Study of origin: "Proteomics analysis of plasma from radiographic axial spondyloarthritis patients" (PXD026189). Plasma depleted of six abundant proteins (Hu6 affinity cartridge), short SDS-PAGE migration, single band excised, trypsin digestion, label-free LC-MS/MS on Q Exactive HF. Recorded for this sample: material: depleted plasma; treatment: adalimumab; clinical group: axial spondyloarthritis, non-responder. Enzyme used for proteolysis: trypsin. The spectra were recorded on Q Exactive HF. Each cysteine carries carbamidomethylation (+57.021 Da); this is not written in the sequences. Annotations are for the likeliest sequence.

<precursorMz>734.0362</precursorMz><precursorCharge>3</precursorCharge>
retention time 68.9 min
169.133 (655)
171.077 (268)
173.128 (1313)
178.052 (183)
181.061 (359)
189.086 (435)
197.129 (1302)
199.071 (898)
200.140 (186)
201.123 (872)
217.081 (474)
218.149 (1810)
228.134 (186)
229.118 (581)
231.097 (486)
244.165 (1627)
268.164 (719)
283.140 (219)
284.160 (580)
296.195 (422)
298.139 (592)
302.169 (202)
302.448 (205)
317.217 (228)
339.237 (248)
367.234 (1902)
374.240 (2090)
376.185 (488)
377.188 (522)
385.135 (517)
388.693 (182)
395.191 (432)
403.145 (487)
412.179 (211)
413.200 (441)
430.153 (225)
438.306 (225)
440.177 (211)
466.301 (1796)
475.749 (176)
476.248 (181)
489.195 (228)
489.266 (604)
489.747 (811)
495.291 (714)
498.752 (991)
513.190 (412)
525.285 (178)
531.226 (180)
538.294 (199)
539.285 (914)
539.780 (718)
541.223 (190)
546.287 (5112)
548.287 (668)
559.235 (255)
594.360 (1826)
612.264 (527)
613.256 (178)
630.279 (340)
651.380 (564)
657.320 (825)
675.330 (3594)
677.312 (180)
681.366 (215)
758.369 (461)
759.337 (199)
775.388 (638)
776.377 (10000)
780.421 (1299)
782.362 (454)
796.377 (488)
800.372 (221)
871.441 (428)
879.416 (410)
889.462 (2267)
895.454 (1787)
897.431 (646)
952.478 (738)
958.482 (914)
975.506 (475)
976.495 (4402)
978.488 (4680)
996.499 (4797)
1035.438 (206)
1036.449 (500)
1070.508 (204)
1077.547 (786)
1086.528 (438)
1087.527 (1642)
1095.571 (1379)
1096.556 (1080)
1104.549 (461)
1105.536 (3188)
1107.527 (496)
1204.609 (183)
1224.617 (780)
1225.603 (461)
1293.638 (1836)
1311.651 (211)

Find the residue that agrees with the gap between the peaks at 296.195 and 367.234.
The distance between the peaks is 71.039, which fits the residue mass of alanine (A), 71.037.

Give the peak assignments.
y2 +AK: 218.15
y3 +V: 317.22
y4 +G: 374.24
y5 +D: 489.27
y6 +G: 546.29
y7 +Q[Deamidated]: 675.33
y8 +T: 776.38
y8^2+: 388.69
y9 +L: 889.46
y10 +S: 976.50
y11 +Q[Deamidated]: 1105.54
y12 +V: 1204.61
b2 +VP: 197.13
b3 +V: 296.20
b4 +A: 367.23
b5 +V: 466.30
b6 +Q: 594.36
b7 +G: 651.38
b8 +E: 780.42
b9 +D: 895.45
b10 +T: 996.50
b11 +V: 1095.57
b12 +Q[Deamidated]: 1224.62
b13 +S: 1311.65
y2-H2O: 200.14
y2-NH3: 201.12
y7-H2O: 657.32
y8-H2O: 758.37
y10-H2O: 958.48
y11-H2O: 1087.53
b10-H2O: 978.49
b11-H2O: 1077.55
b13-H2O: 1293.64
a2: 169.13
a4: 339.24
a5: 438.31
internal-DT-CO: 189.09
internal-DT-H2O: 199.07
internal-DT: 217.08
internal-VQ: 228.13
internal-VQ[Deamidated]: 229.12
internal-TQ[Deamidated]: 231.10
internal-PVA: 268.16
internal-SLT-H2O: 284.16
internal-SLT: 302.17
internal-GEDT: 403.15
internal-PVAVQ: 495.29

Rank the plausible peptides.
  VPVAVQGEDTVQ[Deamidated]SLTQ[Deamidated]GDGVAK, very likely

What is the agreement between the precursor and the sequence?
Computed m/z 734.0375, giving -1.8 ppm error.

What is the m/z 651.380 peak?
m/z 651.380 is labelled b7, which refers to the first 7 residues (VPVAVQG), charge 1+.

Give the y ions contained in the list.
y2, y3, y4, y5, y6, y7, y8, y9, y10, y11 and y12.

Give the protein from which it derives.
Complement C3 (C3, P01024), residues 387 to 408.